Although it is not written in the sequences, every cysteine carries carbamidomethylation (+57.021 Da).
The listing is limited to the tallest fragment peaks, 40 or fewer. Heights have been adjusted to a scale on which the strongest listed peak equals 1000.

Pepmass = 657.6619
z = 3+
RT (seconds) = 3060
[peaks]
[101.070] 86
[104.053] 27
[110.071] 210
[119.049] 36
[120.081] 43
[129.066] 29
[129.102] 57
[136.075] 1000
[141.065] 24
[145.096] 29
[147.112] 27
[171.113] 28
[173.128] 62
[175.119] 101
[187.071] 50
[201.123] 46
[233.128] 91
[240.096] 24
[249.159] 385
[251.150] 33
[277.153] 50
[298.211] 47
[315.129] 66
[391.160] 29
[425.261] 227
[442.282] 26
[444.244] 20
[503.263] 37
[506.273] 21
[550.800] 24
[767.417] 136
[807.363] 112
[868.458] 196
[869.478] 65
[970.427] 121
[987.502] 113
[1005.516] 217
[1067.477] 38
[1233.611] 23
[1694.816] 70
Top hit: YLGEQFDIHTGGIDHIR, probable, 90%
PTMs: none | Calculated mass: 1969.9646 Da | Mass error: -0.4 ppm | Explained intensity: 77% | Cleavages seen: 6 of 16 | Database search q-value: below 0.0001
Annotated peaks: 136.075 Y immonium; 249.159 a2; 425.261 y3; 1005.516 y9; 110.071 H immonium; 868.458 y8; 767.417 y7; 987.502 y9-18; 175.119 y1; 101.070 Q immonium; 1694.816 y15; 315.129 internal-GEQ; 187.071 internal-GE; 277.153 b2; 120.081 F immonium; 503.263 y9^2; 251.150 internal-IH; 391.160 internal-QFD; 171.113 internal-LG; 550.800 y10-18^2
Probably mixed in: MDPYADDLMSR (2+), giving 506.273 y4; 807.363 y7; 970.427 y8; 1067.477 y9

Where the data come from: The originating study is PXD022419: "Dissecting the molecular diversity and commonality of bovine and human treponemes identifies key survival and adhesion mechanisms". Sample conditions: material: cell pellet. Proteins were cut into peptides with trypsin. Recorded on Q Exactive.